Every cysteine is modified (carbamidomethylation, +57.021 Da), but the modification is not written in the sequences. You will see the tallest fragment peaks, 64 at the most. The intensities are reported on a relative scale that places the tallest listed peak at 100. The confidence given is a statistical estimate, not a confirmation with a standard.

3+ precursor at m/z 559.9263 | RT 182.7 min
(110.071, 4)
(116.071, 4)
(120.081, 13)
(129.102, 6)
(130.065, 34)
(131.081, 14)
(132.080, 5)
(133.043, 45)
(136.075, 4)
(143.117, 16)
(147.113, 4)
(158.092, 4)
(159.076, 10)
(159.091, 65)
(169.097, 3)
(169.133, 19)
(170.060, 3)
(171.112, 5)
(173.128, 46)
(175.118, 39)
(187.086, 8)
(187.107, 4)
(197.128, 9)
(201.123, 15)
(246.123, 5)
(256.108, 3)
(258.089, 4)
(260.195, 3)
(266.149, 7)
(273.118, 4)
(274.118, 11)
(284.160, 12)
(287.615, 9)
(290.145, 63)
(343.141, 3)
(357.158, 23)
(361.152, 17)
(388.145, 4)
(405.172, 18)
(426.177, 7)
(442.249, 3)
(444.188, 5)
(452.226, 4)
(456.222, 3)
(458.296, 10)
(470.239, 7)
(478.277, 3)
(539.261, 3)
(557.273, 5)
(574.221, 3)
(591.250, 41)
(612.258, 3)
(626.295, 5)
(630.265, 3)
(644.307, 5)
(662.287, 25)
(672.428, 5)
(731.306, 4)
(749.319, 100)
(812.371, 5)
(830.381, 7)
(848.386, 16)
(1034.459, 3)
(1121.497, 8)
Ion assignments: 131.081 (int. SA-28); 133.043 (imm(C(cam))); 158.092 (y1-17); 159.076 (int. SA); 159.091 (imm(W)); 169.097 (int. VS-18); 169.133 (int. PV-28); 173.128 (a2); 175.118 (y1); 187.107 (int. VS); 197.128 (int. PV); 201.123 (b2); 246.123 (int. SW-28); 256.108 (int. SW-18); 258.089 (int. CP); 266.149 (int. PVS-18); 273.118 (y2-17); 274.118 (int. SW); 284.160 (int. PVS); 287.615 (y4-17^2+); 290.145 (y2); 343.141 (b3-18); 357.158 (int. CPV); 361.152 (b3); 388.145 (y3-17); 405.172 (y3); 444.188 (int. CPVS); 470.239 (int. LCPV); 539.261 (b5-18); 557.273 (b5); 574.221 (y4-17); 591.250 (y4); 626.295 (b6-18); 644.307 (b6); 662.287 (y5); 731.306 (y6-18); 749.319 (y6); 812.371 (b7-18); 830.381 (b7); 848.386 (y7); 1034.459 (y8); 1121.497 (y9)
Assignment: SLCPVSWVSAWDDR - 0.99
PTMs: only the fixed ones; Chemical formula: C74H108N20O23S; Explained intensity: 82%; Bond coverage: 11 of 13; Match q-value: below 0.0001; Observed mass: 1676.757 Da

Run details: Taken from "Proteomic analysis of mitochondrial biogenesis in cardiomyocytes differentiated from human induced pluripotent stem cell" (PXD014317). The study's record names Homo sapiens and Mus musculus. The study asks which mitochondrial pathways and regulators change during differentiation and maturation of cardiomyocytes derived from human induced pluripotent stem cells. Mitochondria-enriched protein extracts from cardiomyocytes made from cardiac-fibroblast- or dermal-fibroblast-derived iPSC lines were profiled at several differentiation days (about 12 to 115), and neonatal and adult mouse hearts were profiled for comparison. The protease here was trypsin. The mass spectrometer used for acquisition was Q Exactive.